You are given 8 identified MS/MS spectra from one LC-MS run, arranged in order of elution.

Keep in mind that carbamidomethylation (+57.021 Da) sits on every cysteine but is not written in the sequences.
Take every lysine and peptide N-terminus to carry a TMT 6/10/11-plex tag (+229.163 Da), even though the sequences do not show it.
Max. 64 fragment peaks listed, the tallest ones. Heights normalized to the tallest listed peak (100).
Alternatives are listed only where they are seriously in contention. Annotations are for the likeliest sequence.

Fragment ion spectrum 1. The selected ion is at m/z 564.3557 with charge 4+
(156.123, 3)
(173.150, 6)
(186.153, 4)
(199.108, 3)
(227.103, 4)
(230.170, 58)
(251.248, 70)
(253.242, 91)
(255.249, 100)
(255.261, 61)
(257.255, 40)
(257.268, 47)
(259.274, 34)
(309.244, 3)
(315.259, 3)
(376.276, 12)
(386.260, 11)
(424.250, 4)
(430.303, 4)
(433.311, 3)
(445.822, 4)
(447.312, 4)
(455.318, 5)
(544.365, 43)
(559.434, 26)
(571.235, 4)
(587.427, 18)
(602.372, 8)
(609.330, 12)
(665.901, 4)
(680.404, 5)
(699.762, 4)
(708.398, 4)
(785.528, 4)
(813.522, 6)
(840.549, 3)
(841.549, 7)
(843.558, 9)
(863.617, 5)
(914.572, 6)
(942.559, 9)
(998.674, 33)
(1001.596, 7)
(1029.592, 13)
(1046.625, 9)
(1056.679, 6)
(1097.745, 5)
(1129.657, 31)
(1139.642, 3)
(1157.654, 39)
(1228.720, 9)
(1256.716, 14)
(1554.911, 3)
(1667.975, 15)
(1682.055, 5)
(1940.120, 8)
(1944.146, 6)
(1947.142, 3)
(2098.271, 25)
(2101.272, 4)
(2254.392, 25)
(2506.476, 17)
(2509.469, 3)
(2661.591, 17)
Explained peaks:
230.17 cleaved tag
376.28 y1
447.31 y2
544.37 y3
559.43 a1
571.24 internal PEESQ
587.43 b1
785.53 a3
813.52 b3
914.57 a4
942.56 b4
998.67 y5
1001.60 a5
1029.59 b5
1097.75 y6
1129.66 a6
1139.64 b6-H2O
1157.65 b6
1228.72 a7
1256.72 b7
1667.98 y11
2254.39 prec
Top hit: KPEESQVPKPAK, confident, 99%
Source protein: Protein LYRIC-like (A0A3Q2EIF1) | Residues: 513-524

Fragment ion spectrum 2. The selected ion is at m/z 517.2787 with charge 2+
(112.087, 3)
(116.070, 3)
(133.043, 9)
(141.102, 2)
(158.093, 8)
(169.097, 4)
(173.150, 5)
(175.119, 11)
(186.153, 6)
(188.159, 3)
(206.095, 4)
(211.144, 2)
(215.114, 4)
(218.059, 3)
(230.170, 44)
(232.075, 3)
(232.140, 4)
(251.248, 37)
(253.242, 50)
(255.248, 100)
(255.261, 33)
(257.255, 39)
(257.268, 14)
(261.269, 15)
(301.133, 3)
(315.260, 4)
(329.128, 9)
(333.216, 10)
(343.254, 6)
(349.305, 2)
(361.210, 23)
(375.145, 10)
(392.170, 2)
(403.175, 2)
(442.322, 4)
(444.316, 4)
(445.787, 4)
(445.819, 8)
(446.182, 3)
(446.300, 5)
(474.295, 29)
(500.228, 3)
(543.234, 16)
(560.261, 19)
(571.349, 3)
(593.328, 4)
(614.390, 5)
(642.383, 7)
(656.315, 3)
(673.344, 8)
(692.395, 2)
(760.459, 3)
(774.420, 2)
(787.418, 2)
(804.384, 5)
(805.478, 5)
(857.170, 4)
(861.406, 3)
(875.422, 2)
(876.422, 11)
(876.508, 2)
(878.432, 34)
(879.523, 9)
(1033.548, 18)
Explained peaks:
112.09 immonium R-NH3
133.04 immonium C(cam)
158.09 y1-NH3
175.12 y1
215.11 y2-NH3
230.17 cleaved tag
232.14 y2
329.13 internal PAC
333.22 a1
361.21 b1
375.15 y3-NH3
392.17 y3
446.18 y4-NH3
446.30 a2
474.30 b2
543.23 y5-NH3
560.26 y5
571.35 b3
614.39 a4
642.38 b4
656.32 y6-NH3
673.34 y6
1033.55 prec
Top hit: MLPACGR, confident, 99%

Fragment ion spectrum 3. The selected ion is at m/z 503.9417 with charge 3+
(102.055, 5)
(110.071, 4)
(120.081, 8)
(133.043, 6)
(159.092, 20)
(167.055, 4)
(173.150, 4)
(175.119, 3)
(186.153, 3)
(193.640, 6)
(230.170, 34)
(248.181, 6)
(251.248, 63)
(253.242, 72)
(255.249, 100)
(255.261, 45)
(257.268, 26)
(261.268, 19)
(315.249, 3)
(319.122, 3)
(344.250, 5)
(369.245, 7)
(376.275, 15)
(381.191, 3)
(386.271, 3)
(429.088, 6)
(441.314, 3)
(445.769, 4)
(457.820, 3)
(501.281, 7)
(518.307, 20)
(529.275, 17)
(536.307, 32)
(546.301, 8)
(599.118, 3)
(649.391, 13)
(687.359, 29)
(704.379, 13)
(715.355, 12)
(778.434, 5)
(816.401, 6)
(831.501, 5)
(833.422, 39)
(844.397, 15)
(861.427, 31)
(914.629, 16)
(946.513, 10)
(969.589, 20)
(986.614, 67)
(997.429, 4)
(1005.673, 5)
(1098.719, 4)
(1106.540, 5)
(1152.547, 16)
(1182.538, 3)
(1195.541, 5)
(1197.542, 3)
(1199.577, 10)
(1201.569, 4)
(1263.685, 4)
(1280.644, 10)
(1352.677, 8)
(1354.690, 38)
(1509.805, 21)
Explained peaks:
102.06 immonium E
133.04 immonium C(cam)
159.09 immonium W
193.64 b1^2
230.17 cleaved tag
376.28 y1
386.27 b1
518.31 a2
529.28 b2-NH3
536.31 y2
546.30 b2
649.39 y3
704.38 a3
715.36 b3-NH3
778.43 y4
844.40 b4-NH3
861.43 b4
1106.54 y6-H2O
1509.81 prec
Top hit: RCWELCK, confident, 99%

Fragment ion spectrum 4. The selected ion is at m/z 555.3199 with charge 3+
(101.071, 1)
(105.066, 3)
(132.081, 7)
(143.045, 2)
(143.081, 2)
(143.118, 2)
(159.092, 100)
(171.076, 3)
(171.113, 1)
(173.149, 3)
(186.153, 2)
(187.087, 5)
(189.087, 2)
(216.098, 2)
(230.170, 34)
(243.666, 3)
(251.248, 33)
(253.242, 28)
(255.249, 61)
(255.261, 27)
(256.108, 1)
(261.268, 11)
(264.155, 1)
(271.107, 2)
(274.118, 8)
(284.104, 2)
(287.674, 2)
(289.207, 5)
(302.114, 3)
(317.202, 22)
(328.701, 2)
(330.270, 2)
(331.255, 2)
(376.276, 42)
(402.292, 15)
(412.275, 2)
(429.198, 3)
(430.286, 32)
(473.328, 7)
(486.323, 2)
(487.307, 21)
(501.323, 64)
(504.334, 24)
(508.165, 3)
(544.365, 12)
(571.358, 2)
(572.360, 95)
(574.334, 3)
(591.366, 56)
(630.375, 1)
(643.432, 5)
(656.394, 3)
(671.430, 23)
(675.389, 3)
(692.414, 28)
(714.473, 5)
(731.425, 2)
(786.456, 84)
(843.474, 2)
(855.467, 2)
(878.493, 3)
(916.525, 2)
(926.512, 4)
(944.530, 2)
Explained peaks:
101.07 immonium Q
143.08 internal AA
143.12 internal AV-CO
159.09 immonium W
171.08 internal TS-H2O
171.11 internal AV
189.09 internal TS
216.10 internal SQ
230.17 cleaved tag
274.12 internal DW-CO
287.67 y3-NH3^2
289.21 a1
302.11 internal DW
317.20 b1
376.28 y1
402.29 a2
412.28 b2-H2O
430.29 b2
473.33 a3
486.32 y2-H2O
487.31 y2-NH3
501.32 b3
504.33 y2
544.37 a4
572.36 b4
574.33 y3-NH3
591.37 y3
643.43 a5
671.43 b5
675.39 y4-NH3
692.41 y4
786.46 b6
878.49 y5
Top hit: SIAAVDWTSQK, confident, 99%

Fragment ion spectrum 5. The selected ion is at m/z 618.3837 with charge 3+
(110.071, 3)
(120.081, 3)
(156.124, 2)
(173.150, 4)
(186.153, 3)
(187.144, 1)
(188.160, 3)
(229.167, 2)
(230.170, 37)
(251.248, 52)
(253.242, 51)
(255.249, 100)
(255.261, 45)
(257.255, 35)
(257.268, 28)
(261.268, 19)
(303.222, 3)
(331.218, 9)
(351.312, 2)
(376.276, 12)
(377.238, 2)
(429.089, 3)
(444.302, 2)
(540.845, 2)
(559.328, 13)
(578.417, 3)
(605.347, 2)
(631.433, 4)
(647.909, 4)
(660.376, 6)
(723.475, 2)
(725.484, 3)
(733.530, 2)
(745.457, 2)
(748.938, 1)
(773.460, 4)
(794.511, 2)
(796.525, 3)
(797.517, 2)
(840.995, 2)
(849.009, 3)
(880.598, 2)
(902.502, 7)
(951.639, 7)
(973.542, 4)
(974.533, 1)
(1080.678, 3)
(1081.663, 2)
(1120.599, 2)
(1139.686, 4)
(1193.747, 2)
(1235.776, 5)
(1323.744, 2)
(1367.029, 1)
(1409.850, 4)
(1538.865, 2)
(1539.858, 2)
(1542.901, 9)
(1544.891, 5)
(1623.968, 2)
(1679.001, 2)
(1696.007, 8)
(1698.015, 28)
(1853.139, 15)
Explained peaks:
120.08 immonium F
230.17 cleaved tag
303.22 a1
331.22 b1
376.28 y1
444.30 b2
540.85 y5^2
559.33 b3
647.91 y7^2
660.38 b4
733.53 y2
773.46 b5
880.60 y3
902.50 b6
951.64 y4
973.54 b7
1080.68 y5
1120.60 b8
1409.85 y8
1853.14 prec
Top hit: TLDTLEAFKK, confident, 99%
Source protein: 2',3'-cyclic-nucleotide 3'-phosphodiesterase (A0A3Q2DYE9) | Residues: 501-510

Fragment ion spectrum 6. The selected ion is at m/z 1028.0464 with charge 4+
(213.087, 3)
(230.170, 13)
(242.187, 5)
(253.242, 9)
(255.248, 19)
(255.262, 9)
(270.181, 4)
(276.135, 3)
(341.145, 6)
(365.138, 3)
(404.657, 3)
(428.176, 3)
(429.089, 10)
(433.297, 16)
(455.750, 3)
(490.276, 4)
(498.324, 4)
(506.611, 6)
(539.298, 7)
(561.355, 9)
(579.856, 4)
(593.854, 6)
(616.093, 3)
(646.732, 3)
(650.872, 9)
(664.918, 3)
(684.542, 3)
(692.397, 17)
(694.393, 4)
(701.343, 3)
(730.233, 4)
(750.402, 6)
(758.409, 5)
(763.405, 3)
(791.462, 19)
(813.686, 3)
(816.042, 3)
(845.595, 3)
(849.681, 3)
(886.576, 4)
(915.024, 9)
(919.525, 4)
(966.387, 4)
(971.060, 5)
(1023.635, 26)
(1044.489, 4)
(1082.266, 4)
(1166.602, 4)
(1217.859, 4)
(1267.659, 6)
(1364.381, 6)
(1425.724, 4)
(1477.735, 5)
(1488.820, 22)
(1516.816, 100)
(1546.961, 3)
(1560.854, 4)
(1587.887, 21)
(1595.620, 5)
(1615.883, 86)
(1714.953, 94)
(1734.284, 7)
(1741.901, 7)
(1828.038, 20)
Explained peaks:
213.09 internal PD
230.17 cleaved tag
276.14 internal FQ
341.15 internal PDQ
428.18 internal SPDQ
433.30 y2
539.30 b10^3
561.36 y3
593.85 b6^2
650.87 b7^2
692.40 y4
694.39 b8^2
750.40 b9-NH3^2
791.46 y5
886.58 b4
919.53 y6
971.06 b13^2
1023.64 b5
1267.66 y9
1425.72 y11
1488.82 a9
1516.82 b9
1587.89 a10
1615.88 b10
1714.95 b11
1828.04 b12
Top hit: GKEIHYNSEVVIISPDQTGGTSASNFQVMQGK, confident, 99%
Source protein: Hexose-6-phosphate dehydrogenase (glucose 1-dehydrogenase) (A0A3Q2CHZ9) | Residues: 517-548

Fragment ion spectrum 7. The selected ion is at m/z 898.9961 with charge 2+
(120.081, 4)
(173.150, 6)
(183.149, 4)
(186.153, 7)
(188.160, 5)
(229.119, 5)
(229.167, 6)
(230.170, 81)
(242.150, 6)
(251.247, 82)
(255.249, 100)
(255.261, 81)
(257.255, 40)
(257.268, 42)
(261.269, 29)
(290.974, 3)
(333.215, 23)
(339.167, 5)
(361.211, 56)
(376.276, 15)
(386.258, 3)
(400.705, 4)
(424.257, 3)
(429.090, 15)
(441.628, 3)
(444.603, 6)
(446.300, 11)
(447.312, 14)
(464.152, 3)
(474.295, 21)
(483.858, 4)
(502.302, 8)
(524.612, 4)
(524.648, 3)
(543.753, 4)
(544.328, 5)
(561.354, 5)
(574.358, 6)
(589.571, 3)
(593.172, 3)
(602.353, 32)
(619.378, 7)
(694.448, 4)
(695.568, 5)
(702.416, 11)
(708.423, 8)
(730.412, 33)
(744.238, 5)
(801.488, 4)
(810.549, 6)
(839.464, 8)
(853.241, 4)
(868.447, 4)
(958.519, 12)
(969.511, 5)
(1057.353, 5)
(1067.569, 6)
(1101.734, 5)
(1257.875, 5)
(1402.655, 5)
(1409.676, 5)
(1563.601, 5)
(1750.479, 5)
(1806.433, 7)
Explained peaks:
120.08 immonium F
230.17 cleaved tag
333.22 a1
361.21 b1
376.28 y1
446.30 a2
447.31 y2
474.30 b2
544.33 y3-NH3
561.35 y3
574.36 a3
602.35 b3
702.42 a4
708.42 y4
730.41 b4
839.46 y5
958.52 b6
1067.57 y7
Top hit: MIQQVEMFNAK, confident, 99%

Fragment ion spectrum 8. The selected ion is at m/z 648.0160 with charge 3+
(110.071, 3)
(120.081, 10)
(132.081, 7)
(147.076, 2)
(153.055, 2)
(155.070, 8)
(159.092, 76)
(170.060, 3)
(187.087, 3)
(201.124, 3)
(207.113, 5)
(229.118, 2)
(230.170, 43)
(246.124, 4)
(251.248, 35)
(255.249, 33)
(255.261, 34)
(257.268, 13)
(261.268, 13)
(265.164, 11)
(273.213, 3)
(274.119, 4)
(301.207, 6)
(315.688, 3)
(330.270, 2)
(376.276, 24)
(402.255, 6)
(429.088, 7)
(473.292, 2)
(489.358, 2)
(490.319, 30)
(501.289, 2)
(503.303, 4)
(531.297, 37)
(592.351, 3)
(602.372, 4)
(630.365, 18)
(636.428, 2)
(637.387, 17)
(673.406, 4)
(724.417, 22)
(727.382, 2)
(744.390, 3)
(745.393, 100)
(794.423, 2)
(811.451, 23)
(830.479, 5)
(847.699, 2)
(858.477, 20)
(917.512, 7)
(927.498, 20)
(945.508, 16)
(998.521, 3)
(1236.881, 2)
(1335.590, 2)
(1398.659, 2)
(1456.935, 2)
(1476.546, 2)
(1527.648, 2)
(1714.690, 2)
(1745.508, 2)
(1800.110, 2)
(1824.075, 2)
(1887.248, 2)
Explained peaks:
120.08 immonium F
159.09 immonium W
201.12 internal LS
229.12 internal EV
230.17 cleaved tag
246.12 internal SW-CO
273.21 a1
274.12 internal SW
301.21 b1
376.28 y1
402.26 b2
473.29 y2-NH3
490.32 y2
503.30 a3
531.30 b3
602.37 a4
630.37 b4
637.39 y3
724.42 y4
727.38 b5-H2O
745.39 b5
794.42 y5-NH3
811.45 y5
830.48 a6
858.48 b6
917.51 a7
927.50 b7-H2O
945.51 b7
Top hit: ATEVDLSWSSFNK, confident, 99%
Source protein: Scinderin like b (A0A3Q2DR80) | Residues: 144-156

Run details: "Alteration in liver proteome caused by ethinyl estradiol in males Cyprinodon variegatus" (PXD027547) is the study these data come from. The specimen is from Cyprinodon variegatus. Sample details: run type: fraction series; material: liver; sex: male; TMT mix: 5 ethinyl estradiol 100 ng/L pools and 5 solvent control (DMSO) pools; time: 7 days exposure. Digest: trypsin. Mass spectrometer used: LTQ Orbitrap Elite.